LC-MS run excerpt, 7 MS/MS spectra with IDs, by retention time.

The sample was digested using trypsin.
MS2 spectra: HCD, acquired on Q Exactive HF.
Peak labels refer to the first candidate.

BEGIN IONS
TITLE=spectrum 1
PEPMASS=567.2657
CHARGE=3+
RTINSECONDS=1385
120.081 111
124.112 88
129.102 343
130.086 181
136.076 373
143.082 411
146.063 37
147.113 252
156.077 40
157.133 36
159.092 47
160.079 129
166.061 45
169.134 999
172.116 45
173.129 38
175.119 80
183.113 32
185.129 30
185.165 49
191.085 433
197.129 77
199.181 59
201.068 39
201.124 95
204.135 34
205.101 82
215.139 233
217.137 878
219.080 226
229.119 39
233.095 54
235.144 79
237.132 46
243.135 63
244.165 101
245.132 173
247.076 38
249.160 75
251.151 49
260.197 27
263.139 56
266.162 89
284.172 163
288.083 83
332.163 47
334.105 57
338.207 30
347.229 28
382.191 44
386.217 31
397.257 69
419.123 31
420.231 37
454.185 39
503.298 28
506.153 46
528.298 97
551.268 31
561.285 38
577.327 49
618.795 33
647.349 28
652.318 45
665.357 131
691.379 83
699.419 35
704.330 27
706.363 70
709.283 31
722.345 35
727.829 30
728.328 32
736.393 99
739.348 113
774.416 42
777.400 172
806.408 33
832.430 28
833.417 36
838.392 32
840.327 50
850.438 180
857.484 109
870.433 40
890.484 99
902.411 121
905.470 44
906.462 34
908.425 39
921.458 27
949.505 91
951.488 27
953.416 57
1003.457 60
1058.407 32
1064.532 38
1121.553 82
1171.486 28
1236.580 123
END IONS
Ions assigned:
147.113,y1
284.172,y2
397.257,y3
528.298,y4
665.357,y5
736.393,y6
850.438,y7
949.505,y8
1064.532,y9
1121.553,y10
561.285,y10^2
1236.580,y11
618.795,y11^2
727.829,y13^2
245.132,b2
332.163,b3
1171.486,b11
129.102,y1-H2O
130.086,y1-NH3
266.162,y2-H2O
833.417,y7-NH3
217.137,a2
288.083,internal DGD
334.105,internal SMD
382.191,internal HML
419.123,internal MDGD
454.185,internal NAHM
728.328,y13^2 isotope
Suggested sequence: IMSMDGDVNAHMLHK via the M+1 peak [very high]
Modified residues: none
Bonds covered: 13 of 14

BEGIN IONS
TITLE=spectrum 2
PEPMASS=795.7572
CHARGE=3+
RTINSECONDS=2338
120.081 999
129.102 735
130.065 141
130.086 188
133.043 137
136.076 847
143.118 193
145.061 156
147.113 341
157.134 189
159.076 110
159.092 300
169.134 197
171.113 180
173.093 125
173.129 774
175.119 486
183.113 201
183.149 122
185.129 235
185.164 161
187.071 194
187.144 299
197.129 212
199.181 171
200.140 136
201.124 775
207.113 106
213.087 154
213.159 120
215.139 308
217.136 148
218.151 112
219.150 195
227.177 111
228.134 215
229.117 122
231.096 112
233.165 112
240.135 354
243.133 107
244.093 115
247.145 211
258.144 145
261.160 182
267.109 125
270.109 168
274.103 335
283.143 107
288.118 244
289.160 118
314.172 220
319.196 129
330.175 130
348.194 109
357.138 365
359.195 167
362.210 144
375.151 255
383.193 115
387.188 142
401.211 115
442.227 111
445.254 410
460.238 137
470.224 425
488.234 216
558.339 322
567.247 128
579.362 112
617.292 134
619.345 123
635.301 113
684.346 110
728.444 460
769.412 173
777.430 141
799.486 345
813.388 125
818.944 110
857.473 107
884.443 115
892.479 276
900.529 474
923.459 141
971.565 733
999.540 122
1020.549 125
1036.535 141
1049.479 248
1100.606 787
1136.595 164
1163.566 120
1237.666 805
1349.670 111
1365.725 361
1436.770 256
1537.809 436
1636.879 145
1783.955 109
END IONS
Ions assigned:
175.119,y1
289.160,y2
445.254,y4
558.339,y5
728.444,y7
799.486,y8
900.529,y9
971.565,y10
1100.606,y11
1237.666,y12
619.345,y12^2
1365.725,y13
1436.770,y14
1537.809,y15
769.412,y15^2
1636.879,y16
818.944,y16^2
1783.955,y17
892.479,y17^2
999.540,y19^2
201.124,b2
258.144,b3
387.188,b4
488.234,b5
183.113,b2-H2O
240.135,b3-H2O
470.224,b5-H2O
173.129,a2
359.195,a4
460.238,a5
143.118,internal GI-CO
145.061,internal SG
159.076,internal GE-CO
171.113,internal GI
173.093,internal TA
187.071,internal GE
187.144,internal TI-CO
197.129,internal TI-H2O
199.181,internal II-CO
213.087,internal ET-H2O
215.139,internal TI
219.150,internal FV-CO
227.177,internal II
231.096,internal ET
233.165,internal IF-CO
247.145,internal FV
261.160,internal IF
267.109,internal HE
270.109,internal GET-H2O
274.103,internal SGE
288.118,internal GET
348.194,internal FVT
362.210,internal TIF
375.151,internal SGET
120.081,imm F
Suggested sequence: ISGETIFVTAQHEATAGIIGVNR via the M+1 peak [very high]
Modified residues: none
Bonds covered: 19 of 22

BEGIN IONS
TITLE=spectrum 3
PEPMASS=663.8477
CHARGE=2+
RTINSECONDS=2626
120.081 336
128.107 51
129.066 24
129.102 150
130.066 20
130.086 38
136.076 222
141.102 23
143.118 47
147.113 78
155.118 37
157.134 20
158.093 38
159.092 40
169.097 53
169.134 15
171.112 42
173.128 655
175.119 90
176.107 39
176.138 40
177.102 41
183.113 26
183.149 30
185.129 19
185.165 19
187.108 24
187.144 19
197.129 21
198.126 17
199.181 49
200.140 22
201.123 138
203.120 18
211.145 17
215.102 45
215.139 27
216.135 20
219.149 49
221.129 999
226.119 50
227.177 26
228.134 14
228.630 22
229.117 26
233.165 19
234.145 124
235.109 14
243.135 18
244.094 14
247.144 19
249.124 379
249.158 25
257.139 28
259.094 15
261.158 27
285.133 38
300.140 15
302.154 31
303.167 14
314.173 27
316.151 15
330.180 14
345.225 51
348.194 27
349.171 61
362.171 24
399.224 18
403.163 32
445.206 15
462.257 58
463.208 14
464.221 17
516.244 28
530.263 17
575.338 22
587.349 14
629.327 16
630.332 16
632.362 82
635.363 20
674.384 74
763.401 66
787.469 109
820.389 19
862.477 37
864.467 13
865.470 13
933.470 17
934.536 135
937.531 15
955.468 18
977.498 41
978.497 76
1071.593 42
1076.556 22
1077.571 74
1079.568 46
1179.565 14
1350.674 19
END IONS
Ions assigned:
147.113,y1
234.145,y2
349.171,y3
462.257,y4
575.338,y5
632.362,y6
763.401,y7
862.477,y8
977.498,y9
1076.556,y10
249.124,b2
348.194,b3
129.102,y1-H2O
130.086,y1-NH3
216.135,y2-H2O
330.180,b3-H2O
445.206,b4-H2O
221.129,a2
143.118,internal GL-CO
171.112,internal GL
187.108,internal VD-CO
199.181,internal LL-CO
201.123,internal LD-CO
215.102,internal VD
219.149,internal FV-CO
227.177,internal LL
229.117,internal LD
247.144,internal FV
302.154,internal MGL
314.173,internal VDV
316.151,internal LDS
362.171,internal FVD
399.224,internal GLLD
403.163,internal DVMG
120.081,imm F
978.497,y9 isotope
Suggested sequence: TFVDVMGLLDSK via the M+2 peak [very high]
Modified residues: none
Bonds covered: 10 of 11

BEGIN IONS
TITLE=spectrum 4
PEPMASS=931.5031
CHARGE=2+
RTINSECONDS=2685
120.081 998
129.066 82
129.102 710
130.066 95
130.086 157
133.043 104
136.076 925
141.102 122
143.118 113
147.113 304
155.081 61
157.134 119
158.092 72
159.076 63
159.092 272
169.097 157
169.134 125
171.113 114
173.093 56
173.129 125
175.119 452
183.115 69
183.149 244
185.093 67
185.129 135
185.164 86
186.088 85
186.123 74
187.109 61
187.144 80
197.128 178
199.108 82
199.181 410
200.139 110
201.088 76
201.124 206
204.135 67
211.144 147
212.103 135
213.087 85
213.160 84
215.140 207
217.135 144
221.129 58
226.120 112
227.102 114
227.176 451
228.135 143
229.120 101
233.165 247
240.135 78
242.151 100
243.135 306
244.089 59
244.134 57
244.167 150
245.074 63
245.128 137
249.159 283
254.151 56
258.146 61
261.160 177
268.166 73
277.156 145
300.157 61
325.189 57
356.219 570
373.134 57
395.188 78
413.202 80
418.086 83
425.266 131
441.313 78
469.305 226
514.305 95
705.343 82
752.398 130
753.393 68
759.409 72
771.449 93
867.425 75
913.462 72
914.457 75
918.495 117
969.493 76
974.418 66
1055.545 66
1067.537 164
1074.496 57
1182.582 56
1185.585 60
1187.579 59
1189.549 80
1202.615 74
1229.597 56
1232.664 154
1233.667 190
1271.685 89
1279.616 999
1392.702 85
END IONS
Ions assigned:
175.119,y1
752.398,y6
867.425,y7
1067.537,y9
1182.582,y10
1279.616,y11
1392.702,y12
753.393,y13^2
227.176,b2
356.219,b3
469.305,b4
158.092,y1-NH3
199.181,a2
413.202,internal IPDS
136.076,imm Y
Suggested sequence: LLELIPDSIDLETAYR via the M+1 peak [very high]
Modified residues: none
Bonds covered: 9 of 15

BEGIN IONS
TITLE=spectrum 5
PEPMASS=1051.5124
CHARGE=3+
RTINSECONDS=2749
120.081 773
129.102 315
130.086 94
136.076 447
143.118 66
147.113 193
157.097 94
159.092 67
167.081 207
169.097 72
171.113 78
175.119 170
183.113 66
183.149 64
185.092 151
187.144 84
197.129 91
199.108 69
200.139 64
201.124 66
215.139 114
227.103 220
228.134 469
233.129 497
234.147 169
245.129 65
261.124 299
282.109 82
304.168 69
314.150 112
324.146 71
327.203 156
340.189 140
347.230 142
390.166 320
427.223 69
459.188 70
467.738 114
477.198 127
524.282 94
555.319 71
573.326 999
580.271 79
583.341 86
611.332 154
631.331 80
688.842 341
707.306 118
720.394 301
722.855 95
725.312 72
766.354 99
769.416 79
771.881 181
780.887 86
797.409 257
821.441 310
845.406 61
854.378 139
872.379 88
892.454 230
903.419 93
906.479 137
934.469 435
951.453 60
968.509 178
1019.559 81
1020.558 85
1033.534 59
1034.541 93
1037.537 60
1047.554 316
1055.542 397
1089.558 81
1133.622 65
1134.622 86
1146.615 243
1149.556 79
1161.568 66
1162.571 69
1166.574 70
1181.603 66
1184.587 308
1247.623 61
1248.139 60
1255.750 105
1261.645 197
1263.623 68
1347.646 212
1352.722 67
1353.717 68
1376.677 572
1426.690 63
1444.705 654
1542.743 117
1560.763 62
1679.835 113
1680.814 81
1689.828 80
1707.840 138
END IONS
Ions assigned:
147.113,y1
234.147,y2
347.230,y3
573.326,y5
720.394,y6
821.441,y7
968.509,y8
1055.542,y9
1184.587,y10
1347.646,y11
1444.705,y12
722.855,y12^2
228.134,b2
327.203,b3
611.332,b5
797.409,b6
934.469,b7
467.738,b7^2
1047.554,b8
524.282,b8^2
1146.615,b9
1261.645,b10
631.331,b10^2
1376.677,b11
688.842,b11^2
1560.763,b13
780.887,b13^2
1707.840,b14
129.102,y1-H2O
130.086,y1-NH3
555.319,y5-H2O
1037.537,y9-H2O
1166.574,y10-H2O
1426.690,y12-H2O
1542.743,b13-H2O
771.881,b13-H2O^2
1689.828,b14-H2O
845.406,b14-H2O^2
200.139,a2
769.416,a6
906.479,a7
1019.559,a8
1679.835,a14
157.097,internal PS-CO
167.081,internal PS-H2O
183.113,internal LS-H2O
185.092,internal PS
199.108,internal PE-CO
201.124,internal LS
227.103,internal PE
233.129,internal PY-CO
245.129,internal FP
261.124,internal PY
324.146,internal HW
340.189,internal PEL
390.166,internal PYE
477.198,internal PYES
725.312,internal PYESFT
120.081,imm F
136.076,imm Y
159.092,imm W
1020.558,a8 isotope
Suggested sequence: LNVFHWHIVDDPSFPYESFTFPELSK via the M+1 peak [very high]
Modified residues: none
Bonds covered: 21 of 25

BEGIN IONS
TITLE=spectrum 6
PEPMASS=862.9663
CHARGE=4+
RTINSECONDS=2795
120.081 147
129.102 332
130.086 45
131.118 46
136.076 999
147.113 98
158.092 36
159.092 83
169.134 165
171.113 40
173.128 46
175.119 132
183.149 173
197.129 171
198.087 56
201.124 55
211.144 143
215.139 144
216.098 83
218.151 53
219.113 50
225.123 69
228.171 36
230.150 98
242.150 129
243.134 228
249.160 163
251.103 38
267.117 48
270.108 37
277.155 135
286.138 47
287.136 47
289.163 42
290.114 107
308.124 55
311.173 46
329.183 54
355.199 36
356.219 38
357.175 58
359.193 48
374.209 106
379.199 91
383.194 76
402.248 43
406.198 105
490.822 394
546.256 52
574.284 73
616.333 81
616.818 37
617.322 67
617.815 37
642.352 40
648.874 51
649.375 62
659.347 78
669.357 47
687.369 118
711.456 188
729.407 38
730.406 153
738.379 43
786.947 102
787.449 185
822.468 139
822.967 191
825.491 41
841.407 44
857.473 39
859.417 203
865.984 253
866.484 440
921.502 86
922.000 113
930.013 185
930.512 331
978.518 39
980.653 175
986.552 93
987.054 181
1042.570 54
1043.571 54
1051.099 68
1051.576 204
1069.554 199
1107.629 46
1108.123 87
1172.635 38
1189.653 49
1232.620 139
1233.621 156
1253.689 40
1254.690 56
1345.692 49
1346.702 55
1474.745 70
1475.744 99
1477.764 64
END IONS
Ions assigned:
175.119,y1
289.163,y3
402.248,y4
711.456,y7
490.822,y9^2
648.874,y12^2
730.406,y13^2
786.947,y14^2
822.468,y15^2
865.984,y16^2
930.013,y17^2
986.552,y18^2
230.150,b2
359.193,b3
574.284,b6
687.369,b7
859.417,b9
1069.554,b11
1232.620,b12
616.818,b12^2
1345.692,b13
1474.745,b14
158.092,y1-NH3
857.473,y16-NH3^2
921.502,y17-NH3^2
1042.570,y19-NH3^2
669.357,b7-H2O
841.407,b9-H2O
169.134,internal PV-CO
171.113,internal IG
173.128,internal SI-CO
183.149,internal PL-CO
197.129,internal PV
198.087,internal QS-H2O
201.124,internal SI
211.144,internal PL
215.139,internal LE-CO
216.098,internal QS
225.123,internal LE-H2O
242.150,internal IQ
243.134,internal LE
249.160,internal LY-CO
270.108,internal GDP
277.155,internal LY
286.138,internal IGD
287.136,internal QSA
311.173,internal KEA-H2O
329.183,internal KEA
356.219,internal LEI
374.209,internal PLY
383.194,internal IGDP
406.198,internal YLE
616.333,internal PLYLE
136.076,imm Y
617.322,b12^2 isotope
649.375,y12^2 isotope
787.449,y14^2 isotope
822.967,y15^2 isotope
866.484,y16^2 isotope
922.000,y17-NH3^2 isotope
930.512,y17^2 isotope
987.054,y18^2 isotope
1233.621,b12 isotope
1346.702,b13 isotope
1475.744,b14 isotope
Suggested sequence: TKEAGSIGDPLYLEIQSALYNSDIRPVIIGGR via the M+3 peak [very high]
Modified residues: none
Bonds covered: 20 of 31

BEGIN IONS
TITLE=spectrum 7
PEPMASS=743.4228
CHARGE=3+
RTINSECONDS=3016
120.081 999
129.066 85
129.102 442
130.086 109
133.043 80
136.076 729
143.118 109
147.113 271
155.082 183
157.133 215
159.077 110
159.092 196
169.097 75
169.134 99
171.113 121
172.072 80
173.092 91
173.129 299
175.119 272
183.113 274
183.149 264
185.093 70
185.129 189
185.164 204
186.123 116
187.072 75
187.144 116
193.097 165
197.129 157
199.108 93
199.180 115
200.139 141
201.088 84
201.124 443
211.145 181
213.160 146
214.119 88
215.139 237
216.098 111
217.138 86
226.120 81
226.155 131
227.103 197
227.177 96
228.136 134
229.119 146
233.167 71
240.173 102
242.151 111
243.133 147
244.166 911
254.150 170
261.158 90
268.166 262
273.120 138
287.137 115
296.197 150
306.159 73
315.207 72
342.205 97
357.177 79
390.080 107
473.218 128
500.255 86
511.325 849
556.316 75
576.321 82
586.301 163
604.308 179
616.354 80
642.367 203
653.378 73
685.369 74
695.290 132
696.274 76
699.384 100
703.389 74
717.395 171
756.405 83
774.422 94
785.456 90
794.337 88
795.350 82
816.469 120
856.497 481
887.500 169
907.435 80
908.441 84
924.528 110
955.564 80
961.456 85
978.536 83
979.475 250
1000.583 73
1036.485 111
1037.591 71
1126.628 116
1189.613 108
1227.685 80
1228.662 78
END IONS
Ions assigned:
147.113,y1
244.166,y2
511.325,y5
642.367,y6
856.497,y8
955.564,y9
1126.628,y11
1227.685,y12
201.124,b2
604.308,b7
717.395,b8
816.469,b9
887.500,b10
1000.583,b11
129.102,y1-H2O
130.086,y1-NH3
226.155,y2-H2O
183.113,b2-H2O
254.150,b3-H2O
586.301,b7-H2O
699.384,b8-H2O
173.129,a2
216.098,internal SAG
268.166,internal PGL
273.120,internal TGN
287.137,internal SAGA
120.081,imm F
Suggested sequence: ISAGAGFIVALTGNVLTMPGLPK via the M+1 peak [very high]
Modified residues: none
Bonds covered: 13 of 22